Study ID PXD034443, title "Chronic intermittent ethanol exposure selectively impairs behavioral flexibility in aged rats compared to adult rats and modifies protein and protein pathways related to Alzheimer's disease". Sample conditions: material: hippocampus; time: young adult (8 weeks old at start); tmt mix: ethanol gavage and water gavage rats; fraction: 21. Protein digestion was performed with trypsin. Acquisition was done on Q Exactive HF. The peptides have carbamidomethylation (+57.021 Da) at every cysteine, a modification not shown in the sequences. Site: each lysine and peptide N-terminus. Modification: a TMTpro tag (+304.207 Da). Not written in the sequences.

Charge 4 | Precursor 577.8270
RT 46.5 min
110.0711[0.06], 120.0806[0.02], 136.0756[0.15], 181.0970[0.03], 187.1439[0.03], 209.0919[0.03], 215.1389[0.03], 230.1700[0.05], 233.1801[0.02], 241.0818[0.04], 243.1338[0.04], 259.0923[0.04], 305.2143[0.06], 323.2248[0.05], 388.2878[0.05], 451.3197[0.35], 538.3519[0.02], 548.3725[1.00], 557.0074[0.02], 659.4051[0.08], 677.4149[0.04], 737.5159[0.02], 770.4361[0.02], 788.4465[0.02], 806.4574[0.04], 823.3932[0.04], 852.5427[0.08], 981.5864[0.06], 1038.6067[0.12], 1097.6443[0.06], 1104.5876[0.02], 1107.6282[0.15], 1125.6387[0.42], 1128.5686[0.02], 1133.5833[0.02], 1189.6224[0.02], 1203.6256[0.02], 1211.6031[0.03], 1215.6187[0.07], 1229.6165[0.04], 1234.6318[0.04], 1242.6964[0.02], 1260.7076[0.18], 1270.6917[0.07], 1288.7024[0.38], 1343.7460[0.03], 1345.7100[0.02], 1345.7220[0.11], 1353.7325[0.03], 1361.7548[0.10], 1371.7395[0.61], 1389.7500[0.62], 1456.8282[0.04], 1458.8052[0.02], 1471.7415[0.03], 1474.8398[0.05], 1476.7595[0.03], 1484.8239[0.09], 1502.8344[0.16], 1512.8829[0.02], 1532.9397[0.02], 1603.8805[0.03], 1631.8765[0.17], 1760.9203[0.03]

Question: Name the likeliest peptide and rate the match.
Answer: KDEGSYTLEEPK
Est. probability: 99%

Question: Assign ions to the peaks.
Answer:
136.08: imm(Y)
187.14: int TL-CO
215.14: int TL
241.08: int EE-H2O
243.13: int LE
259.09: int EE
305.21: cleaved tag
451.32: y1
548.37: y2
659.41: y3-H2O
677.41: y3
737.52: b1
788.45: y4-H2O
806.46: y4
852.54: b2
981.59: b3
1038.61: b4
1097.64: a5
1107.63: b5-H2O
1125.64: b5
1260.71: a6
1270.69: y8
1288.70: b6
1361.75: a7
1371.74: b7-H2O
1389.75: b7
1474.84: a8
1484.82: b8-H2O
1502.83: b8
1603.88: a9
1631.88: b9
1760.92: b10

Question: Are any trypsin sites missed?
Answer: 1 altogether: after K1.